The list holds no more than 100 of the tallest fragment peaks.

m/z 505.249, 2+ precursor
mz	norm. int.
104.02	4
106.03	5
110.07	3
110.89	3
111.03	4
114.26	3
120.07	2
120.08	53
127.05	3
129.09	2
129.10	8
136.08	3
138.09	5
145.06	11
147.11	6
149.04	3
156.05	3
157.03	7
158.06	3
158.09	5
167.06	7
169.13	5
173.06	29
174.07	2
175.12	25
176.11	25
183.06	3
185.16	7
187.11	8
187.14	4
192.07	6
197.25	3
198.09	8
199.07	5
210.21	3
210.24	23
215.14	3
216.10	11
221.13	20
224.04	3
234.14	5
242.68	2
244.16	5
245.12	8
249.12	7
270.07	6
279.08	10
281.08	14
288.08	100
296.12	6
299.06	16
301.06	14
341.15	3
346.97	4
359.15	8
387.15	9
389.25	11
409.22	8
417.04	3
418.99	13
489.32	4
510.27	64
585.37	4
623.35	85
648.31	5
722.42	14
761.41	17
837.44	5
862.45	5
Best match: DGDVITFSR
Estimated confidence: 99%
Modifications: none; Formula: C43H68N12O16; Theoretical neutral mass: 1008.4876 Da; Cleavages seen: 6 of 8; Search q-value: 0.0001; Protein match: Aspartokinase 3 (yclM, P94417); Location: 188-196; Neutral mass: 1008.483 Da
Fragment ions: 175.12 is y1, 409.22 is y3, 510.27 is y4, 623.35 is y5, 722.42 is y6, 837.44 is y7, 173.06 is b2, 288.08 is b3, 387.15 is b4, 158.09 is y1-NH3, 245.12 is y2-NH3, 270.07 is b3-H2O, 145.06 is a2, 359.15 is a4, 187.14 is internal-IT-CO, 215.14 is internal-IT, 221.13 is internal-TF-CO, 249.12 is internal-TF, 120.08 is Imm-F

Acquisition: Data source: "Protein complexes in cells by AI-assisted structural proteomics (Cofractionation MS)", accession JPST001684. Taxon: Bacillus subtilis subsp. subtilis str. 168. Conditions of this sample: strain: 168. Digestion: trypsin. MS/MS acquired on Q Exactive.